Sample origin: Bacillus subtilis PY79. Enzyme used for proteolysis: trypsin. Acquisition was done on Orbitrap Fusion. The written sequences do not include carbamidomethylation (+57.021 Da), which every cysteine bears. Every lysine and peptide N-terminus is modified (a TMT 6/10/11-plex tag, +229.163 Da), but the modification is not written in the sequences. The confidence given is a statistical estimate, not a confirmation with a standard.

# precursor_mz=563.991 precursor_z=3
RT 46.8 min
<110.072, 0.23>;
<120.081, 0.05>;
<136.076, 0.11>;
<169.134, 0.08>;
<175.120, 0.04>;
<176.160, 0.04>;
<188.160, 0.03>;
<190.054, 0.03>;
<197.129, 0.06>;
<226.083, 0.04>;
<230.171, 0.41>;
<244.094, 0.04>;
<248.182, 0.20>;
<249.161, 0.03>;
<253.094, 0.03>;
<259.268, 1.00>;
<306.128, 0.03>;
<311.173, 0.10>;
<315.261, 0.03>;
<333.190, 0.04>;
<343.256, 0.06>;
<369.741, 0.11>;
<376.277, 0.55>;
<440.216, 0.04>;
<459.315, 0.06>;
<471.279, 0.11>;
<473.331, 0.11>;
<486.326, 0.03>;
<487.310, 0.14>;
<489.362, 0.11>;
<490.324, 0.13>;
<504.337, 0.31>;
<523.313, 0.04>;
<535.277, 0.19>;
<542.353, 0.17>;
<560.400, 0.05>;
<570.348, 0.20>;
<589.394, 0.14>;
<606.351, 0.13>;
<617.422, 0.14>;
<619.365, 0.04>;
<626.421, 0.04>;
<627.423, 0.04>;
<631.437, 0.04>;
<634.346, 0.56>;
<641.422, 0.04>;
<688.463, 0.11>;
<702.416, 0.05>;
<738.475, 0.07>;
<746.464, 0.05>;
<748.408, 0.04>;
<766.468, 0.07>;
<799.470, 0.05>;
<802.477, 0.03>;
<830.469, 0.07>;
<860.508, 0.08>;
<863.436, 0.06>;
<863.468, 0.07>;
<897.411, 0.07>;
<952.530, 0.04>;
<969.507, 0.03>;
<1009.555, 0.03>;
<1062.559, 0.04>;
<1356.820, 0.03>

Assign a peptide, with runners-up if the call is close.
M[Oxidation]TGVPVNELQK
Certainty: near certain
Runners-up: n/a

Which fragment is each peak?
634.346 [b4], 376.277 [y1], 230.171 [intact tag], 504.337 [y2], 570.348 [b4-CH4SO], 535.277 [b3], 487.310 [y2-NH3], 617.422 [y3], 606.351 [a4], 471.279 [b3-CH4SO], 311.173 [internal PVN], 860.508 [y5], 830.469 [b6], 766.468 [b6-CH4SO], 746.464 [y4], 440.216 [internal PVNE], 802.477 [a6], 1009.555 [b8-CH4SO], 486.326 [y2-H2O]